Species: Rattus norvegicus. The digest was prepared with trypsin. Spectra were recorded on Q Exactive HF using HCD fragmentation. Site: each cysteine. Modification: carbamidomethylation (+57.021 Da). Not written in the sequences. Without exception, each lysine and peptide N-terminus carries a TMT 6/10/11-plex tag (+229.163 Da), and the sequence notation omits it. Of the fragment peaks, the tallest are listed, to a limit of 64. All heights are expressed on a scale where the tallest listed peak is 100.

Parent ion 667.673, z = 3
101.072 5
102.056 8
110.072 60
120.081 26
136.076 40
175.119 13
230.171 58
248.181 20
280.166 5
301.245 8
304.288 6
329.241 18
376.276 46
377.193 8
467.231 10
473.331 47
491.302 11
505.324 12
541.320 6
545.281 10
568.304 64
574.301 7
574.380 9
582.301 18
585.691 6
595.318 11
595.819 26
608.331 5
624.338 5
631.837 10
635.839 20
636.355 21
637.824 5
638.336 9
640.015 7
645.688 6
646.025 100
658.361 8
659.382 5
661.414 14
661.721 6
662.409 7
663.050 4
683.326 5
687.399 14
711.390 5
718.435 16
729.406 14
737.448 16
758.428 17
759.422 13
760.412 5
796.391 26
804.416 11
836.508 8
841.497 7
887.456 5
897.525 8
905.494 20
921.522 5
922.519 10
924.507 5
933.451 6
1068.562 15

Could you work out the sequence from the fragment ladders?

The neutral mass of the precursor (m/z 667.673, 3+) is 1999.997 Da.

Starting from water plus a proton (19.018), the y series reads from the C-terminus:
y1 376.276: +357.258 = K(+229.16)
y2 505.324: +129.048 = E
y3 636.355: +131.031 = M
y4 796.391: +160.036 = C(+57.02)
y5 933.451: +137.060 = H
MH+ exceeds the last y ion by 1067.55, corresponding to unidentified residues

Series: b; read from: N-terminus; start: a proton (1.007):
b? 574.301: +573.294 = unidentified residues
b? 687.399: +113.098 = L/I
b? 758.428: +71.029 = A
b? 905.494: +147.066 = F
b? 1068.562: +163.068 = Y

These singly charged ions give only part of the sequence: [gap 573.294]LAFYHCMEK. L = Leu or Ile.

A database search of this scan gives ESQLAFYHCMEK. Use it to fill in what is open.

[TMT6plex]-ESQ accounts for the 573.294 gap (calc. 573.296).
Calculated mass 1999.990 Da; observed 1999.997 Da.

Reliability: confident, 99%
Fragment annotation:
m/z 101.072: Imm-Q
m/z 102.056: Imm-E
m/z 110.072: Imm-H
m/z 120.081: Imm-F
m/z 136.076: Imm-Y
m/z 230.171: whole tag
m/z 376.276: y1
m/z 467.231: y5++
m/z 505.324: y2
m/z 574.301: b3
m/z 636.355: y3
m/z 683.326: b9++
m/z 687.399: b4
m/z 758.428: b5
m/z 796.391: y4
m/z 905.494: b6
m/z 933.451: y5
m/z 1068.562: b7